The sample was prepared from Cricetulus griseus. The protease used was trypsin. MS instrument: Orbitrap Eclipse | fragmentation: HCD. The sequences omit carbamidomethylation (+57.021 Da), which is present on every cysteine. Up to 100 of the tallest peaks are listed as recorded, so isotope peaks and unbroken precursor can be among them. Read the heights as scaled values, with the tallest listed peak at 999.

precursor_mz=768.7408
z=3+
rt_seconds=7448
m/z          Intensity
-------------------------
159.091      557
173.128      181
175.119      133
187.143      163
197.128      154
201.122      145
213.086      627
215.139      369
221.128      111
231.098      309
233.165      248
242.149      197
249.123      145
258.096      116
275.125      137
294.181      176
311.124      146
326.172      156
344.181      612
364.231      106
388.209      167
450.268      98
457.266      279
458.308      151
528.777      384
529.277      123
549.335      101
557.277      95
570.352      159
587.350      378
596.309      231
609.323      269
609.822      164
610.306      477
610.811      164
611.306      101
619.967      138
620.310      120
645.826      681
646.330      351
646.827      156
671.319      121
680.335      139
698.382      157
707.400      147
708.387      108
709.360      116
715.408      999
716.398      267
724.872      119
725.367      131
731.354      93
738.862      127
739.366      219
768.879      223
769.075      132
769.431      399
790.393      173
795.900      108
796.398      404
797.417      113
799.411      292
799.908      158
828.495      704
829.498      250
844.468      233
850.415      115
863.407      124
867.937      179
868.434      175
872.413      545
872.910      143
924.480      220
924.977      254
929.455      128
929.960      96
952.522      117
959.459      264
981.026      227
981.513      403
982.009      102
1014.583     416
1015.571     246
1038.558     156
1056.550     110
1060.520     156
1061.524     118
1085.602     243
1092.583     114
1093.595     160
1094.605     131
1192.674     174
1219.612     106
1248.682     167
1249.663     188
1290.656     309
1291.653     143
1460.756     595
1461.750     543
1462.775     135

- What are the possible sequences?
  1. (+42.01)-STLLIHHPDYAWLQELGLR [near certain, 99%]

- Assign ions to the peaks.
  m/z 159.09: imm W
m/z 175.12: y1
m/z 187.14: internal TL-CO
m/z 197.13: internal TL-H2O
m/z 213.09: b2-H2O
m/z 215.14: internal TL
m/z 231.10: b2
m/z 242.15: internal LQ
m/z 275.13: internal HH
m/z 294.18: y5 2+
m/z 326.17: b3-H2O
m/z 344.18: b3
m/z 364.23: internal LIH
m/z 388.21: internal IHH
m/z 457.27: b4
m/z 458.31: y4
m/z 528.78: b9 2+
m/z 529.28: b9 2+ 13C
m/z 570.35: b5
m/z 587.35: y5
m/z 610.31: b10 2+
m/z 610.81: b10 2+ 13C
m/z 645.83: b11 2+
m/z 646.33: b11 2+ 13C
m/z 646.83: b11 2+ 13C2
m/z 698.38: y6-NH3
m/z 707.40: b6
m/z 715.41: y6
m/z 738.86: b12 2+
m/z 739.37: b12 2+ 13C
m/z 790.39: y13-H2O 2+
m/z 799.41: y13 2+
m/z 799.91: y13 2+ 13C
m/z 828.50: y7
m/z 829.50: y7 13C
m/z 844.47: b7
m/z 867.94: y14 2+
m/z 868.43: y14 2+ 13C
m/z 924.48: y15 2+
m/z 924.98: y15 2+ 13C
m/z 981.03: y16 2+
m/z 1014.58: y8
m/z 1056.55: b9
m/z 1085.60: y9
m/z 1219.61: b10
m/z 1248.68: y10
m/z 1290.66: b11
m/z 1291.65: b11 13C
m/z 1460.76: y12
m/z 1461.75: y12 13C

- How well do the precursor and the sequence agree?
  Since the calculated m/z is 768.7427, the error works out to -2.5 ppm.